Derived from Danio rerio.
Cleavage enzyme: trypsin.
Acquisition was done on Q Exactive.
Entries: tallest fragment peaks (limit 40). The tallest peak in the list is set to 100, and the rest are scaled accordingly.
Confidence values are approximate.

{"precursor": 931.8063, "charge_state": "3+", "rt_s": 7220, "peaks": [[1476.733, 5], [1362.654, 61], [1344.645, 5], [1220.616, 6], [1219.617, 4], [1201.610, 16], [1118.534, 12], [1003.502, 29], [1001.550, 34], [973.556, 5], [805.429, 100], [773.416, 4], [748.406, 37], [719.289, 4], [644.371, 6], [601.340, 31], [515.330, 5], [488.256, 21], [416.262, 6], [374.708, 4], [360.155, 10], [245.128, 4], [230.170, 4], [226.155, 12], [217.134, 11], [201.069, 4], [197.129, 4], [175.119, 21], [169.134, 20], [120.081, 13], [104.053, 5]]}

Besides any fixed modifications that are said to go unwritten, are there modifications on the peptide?
Yes. Present: a TMT 6/10/11-plex tag on the N-terminus.

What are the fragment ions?
| m/z | ion |
|---|---|
| 805.43 | b5 |
| 1362.65 | y11 |
| 748.41 | b4 |
| 1001.55 | b7 |
| 601.34 | b3 |
| 1003.50 | y8 |
| 488.26 | b2 |
| 175.12 | y1 |
| 169.13 | int(PV-CO) |
| 1201.61 | b9-H2O |
| 120.08 | Imm-F |
| 1118.53 | y9 |
| 217.13 | int(PF-CO) |
| 360.16 | int(PFD) |
| 644.37 | y5 |
| 416.26 | y3 |
| 1220.62 | b9 M+1 |
| 973.56 | a7 |
| 1344.65 | y11-H2O |
| 104.05 | Imm-M |
| 515.33 | y4 |
| 230.17 | whole tag |
| 1219.62 | b9 |
| 197.13 | int(PV) |
| 245.13 | int(PF) |
| 773.42 | y6 |
| 719.29 | int(PFDTEE) |

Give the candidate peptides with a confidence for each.
[+229.1629]-EEIFGPVMSVLPFDTEEEVLQR - 99%

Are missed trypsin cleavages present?
No missed cleavages.

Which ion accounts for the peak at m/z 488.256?
mz=488.256; ion=b2; description=the first 2 residues (EE), charge 1+